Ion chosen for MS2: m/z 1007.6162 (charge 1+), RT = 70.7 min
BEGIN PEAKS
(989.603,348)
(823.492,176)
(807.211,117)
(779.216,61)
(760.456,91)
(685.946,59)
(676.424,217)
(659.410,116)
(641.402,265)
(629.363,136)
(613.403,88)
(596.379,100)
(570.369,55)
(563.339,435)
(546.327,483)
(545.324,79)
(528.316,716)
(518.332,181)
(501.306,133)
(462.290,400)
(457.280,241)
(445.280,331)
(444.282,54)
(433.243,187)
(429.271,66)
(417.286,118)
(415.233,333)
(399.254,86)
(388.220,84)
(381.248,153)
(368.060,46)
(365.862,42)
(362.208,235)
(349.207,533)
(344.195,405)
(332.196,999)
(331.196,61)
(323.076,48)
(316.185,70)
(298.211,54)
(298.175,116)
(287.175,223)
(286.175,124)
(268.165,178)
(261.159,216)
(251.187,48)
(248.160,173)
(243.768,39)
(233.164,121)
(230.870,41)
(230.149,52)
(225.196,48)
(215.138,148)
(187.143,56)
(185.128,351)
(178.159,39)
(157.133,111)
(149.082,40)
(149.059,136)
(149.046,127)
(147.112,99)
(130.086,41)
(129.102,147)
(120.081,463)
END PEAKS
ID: ALFLTLTTK
Estimated confidence: secure, 99%
Other candidates: none
PTMs: none; Chemical formula: C48H82N10O13; Calculated monoisotopic mass: 1006.6063 Da; Backbone bonds with an ion: 7 of 8; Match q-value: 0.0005; Source protein: Cytochrome c oxidase subunit 2 (MT-CO2, P00403); Protein positions: 41-49; Precursor neutral mass: 1006.609 Da
Fragment matches:
BEGIN PEAKS
(989.603,348) precursor-H2O
(823.492,176) y7
(807.211,117) none
(779.216,61) none
(760.456,91) b7
(685.946,59) none
(676.424,217) y6
(659.410,116) b6
(641.402,265) b6-H2O
(629.363,136) none
(613.403,88) none
(596.379,100) none
(570.369,55) none
(563.339,435) y5
(546.327,483) b5
(545.324,79) y5-H2O
(528.316,716) b5-H2O
(518.332,181) a5
(501.306,133) none
(462.290,400) y4
(457.280,241) none
(445.280,331) b4
(444.282,54) y4-H2O
(433.243,187) none
(429.271,66) internal LTLT
(417.286,118) a4
(415.233,333) none
(399.254,86) none
(388.220,84) none
(381.248,153) none
(368.060,46) none
(365.862,42) none
(362.208,235) internal FLT
(349.207,533) y3
(344.195,405) internal FLT-H2O
(332.196,999) b3
(331.196,61) y3-H2O
(323.076,48) none
(316.185,70) internal TLT
(298.211,54) none
(298.175,116) internal TLT-H2O
(287.175,223) none
(286.175,124) none
(268.165,178) none
(261.159,216) internal LF
(251.187,48) none
(248.160,173) y2
(243.768,39) none
(233.164,121) internal LF-CO
(230.870,41) none
(230.149,52) y2-H2O
(225.196,48) none
(215.138,148) internal LT
(187.143,56) internal LT-CO
(185.128,351) b2
(178.159,39) none
(157.133,111) a2
(149.082,40) none
(149.059,136) none
(149.046,127) none
(147.112,99) y1
(130.086,41) none
(129.102,147) y1-H2O
(120.081,463) immonium F
END PEAKS

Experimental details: Origin (species): Homo sapiens. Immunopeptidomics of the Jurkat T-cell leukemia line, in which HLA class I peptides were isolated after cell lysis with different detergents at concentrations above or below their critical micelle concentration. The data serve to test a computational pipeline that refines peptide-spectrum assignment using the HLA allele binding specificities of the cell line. Experimental condition: strain: Jurkat; material: cells; health: T-cell acute lymphoblastic leukemia; treatment: lysis with sodium deoxycholate; dose: 0.25% (w/v); extract: HLA class I immunoprecipitation (W6/32); fraction: pooled odd fractions. No enzymatic digestion preceded the measurement of these peptides. The experiment used Orbitrap Fusion Lumos as its mass spectrometer.